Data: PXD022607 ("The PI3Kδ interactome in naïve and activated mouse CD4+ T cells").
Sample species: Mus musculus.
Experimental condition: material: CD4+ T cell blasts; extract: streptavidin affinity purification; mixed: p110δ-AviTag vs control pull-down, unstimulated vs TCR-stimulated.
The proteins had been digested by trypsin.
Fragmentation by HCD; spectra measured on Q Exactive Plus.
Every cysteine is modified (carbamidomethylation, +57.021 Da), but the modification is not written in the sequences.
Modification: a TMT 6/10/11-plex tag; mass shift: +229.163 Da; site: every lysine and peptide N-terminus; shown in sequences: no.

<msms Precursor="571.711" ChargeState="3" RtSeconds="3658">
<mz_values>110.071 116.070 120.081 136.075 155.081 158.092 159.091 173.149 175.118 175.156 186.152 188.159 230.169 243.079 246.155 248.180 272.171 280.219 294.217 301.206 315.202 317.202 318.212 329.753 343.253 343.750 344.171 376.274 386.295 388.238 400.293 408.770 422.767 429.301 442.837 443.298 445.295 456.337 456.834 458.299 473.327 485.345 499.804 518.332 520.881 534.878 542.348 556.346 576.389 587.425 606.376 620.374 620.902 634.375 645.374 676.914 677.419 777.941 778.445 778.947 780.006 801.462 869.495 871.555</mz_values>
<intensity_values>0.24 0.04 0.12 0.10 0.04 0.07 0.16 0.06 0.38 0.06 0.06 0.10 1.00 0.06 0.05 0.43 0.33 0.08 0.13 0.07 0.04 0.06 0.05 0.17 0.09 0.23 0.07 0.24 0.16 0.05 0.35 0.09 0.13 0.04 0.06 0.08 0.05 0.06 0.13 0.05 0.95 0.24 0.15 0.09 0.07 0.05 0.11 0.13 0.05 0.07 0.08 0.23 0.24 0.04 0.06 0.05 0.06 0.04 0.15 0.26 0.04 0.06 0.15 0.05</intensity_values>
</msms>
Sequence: KVLLGVGDPK (confident, 99%)
Modifications: only the fixed ones | Formula: C71[13C]12H144N15[15N]3O19 | Calculated monoisotopic mass: 1712.1169 Da | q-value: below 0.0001 | Source protein: Nucleolar protein 56 (Nop56, Q9D6Z1) | Organism: Mus musculus | Neutral mass: 1712.111 Da
Peak labels: tag ion at 230.169; b1^2 at 294.217; b2^2 at 343.750; y1 at 376.274; b3^2 at 400.293; b4^2 at 456.834; y2 at 473.327; b5^2 at 485.345; b6^2 at 534.878; b1 at 587.425; b8^2 at 620.902; y4 at 645.374; y6 at 801.462